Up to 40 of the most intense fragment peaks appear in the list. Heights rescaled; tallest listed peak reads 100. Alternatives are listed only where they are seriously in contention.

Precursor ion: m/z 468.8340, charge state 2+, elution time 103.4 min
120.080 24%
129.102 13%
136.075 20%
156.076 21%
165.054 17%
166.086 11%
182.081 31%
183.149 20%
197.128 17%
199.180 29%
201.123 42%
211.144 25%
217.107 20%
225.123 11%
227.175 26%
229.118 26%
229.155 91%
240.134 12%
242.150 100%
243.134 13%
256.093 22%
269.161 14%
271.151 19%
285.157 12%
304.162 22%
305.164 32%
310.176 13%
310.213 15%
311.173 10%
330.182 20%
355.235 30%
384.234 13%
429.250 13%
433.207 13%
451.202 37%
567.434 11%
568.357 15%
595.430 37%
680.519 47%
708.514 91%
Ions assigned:
229.155,y2 +PL
227.175,b2 +LI
595.430,b5 +RVL
708.514,b6 +L
211.144,y2-H2O
199.180,a2
567.434,a5
680.519,a6
Candidate: LIRVLLPL
ID confidence: 90%
Other contenders: n/a
Modified residues: none; Formula: C46H85N11O9; Precursor error: +0.3 ppm; Intensity explained: 34%; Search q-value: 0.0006; Species: Homo sapiens; Stretches of unproven order: R3-L5, P7-L8

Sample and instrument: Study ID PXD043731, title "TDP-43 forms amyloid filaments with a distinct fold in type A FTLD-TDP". Species: Homo sapiens. Peptides were produced with chymotrypsin as the protease. Spectra were acquired by HCD fragmentation; the instrument was Orbitrap Eclipse.